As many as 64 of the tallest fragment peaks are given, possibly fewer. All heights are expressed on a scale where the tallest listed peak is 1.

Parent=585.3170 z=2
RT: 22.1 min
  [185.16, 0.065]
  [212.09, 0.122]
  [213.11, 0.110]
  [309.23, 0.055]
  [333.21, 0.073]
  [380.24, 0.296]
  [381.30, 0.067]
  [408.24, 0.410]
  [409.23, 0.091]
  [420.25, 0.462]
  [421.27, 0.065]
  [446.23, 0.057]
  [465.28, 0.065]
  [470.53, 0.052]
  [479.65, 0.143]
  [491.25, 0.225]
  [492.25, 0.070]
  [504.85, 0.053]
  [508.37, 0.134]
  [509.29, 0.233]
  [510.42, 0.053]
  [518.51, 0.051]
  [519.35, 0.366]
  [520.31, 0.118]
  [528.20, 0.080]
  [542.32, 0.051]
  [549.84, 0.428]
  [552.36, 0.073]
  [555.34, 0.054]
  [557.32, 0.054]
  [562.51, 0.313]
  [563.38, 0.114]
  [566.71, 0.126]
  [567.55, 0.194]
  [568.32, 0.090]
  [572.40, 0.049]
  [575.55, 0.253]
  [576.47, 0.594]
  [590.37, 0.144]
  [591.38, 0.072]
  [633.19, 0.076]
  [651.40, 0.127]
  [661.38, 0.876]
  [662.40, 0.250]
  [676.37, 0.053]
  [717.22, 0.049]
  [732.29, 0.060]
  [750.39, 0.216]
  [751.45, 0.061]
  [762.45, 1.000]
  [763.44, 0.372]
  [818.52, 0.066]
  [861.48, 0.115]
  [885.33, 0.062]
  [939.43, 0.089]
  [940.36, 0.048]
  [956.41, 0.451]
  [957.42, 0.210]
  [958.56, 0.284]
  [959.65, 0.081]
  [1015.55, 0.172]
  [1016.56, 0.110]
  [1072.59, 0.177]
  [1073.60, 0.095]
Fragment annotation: y3 = 333.21 | y4 = 420.25 | y5 = 519.35 | y6 = 590.37 | y7 = 661.38 | y8 = 762.45 | y9 = 861.48 | y10 = 958.56 | y11 = 1015.55 | y11(2+) = 508.37 | y12 = 1072.59 | b3 = 212.09 | b4 = 309.23 | b5 = 408.24 | b6 = 509.29 | b8 = 651.40 | b9 = 750.39 | y6-18 = 572.40 | b6-18 = 491.25 | a5 = 380.24 | a7 = 552.36 | parent-18(2+) = 576.47 | b5 iso1 = 409.23 | y4 iso1 = 421.27 | b6-18 iso1 = 492.25 | b6 iso1 = 510.42 | y5 iso1 = 520.31 | y6 iso1 = 591.38 | y7 iso1 = 662.40 | b9 iso1 = 751.45 | y8 iso1 = 763.44 | y10 iso1 = 959.65 | y11 iso1 = 1016.56 | y12 iso1 = 1073.60
Interpretation: PGGPVTAAVSTGR (99%)
Modified residues: none | Chemical formula: C49H84N16O17 | Theoretical neutral mass: 1168.6200 Da | Error: -0.5 ppm | Cleavages seen: 10 of 12 | Protein's organism: Mycobacterium tuberculosis | Peptide ends: one end was not made by the enzyme | Order not fixed by the main ion series: T11-R13

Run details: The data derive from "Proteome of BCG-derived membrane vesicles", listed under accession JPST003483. The sample originates from Mycobacterium tuberculosis variant bovis BCG. Sample conditions: strain: BCG; material: membrane vesicles; extract: SDS-PAGE in-gel tryptic digest. Digested with trypsin. Tandem mass spectra were obtained on LTQ Orbitrap Velos Pro. Fragment m/z values are accurate only to about 0.5.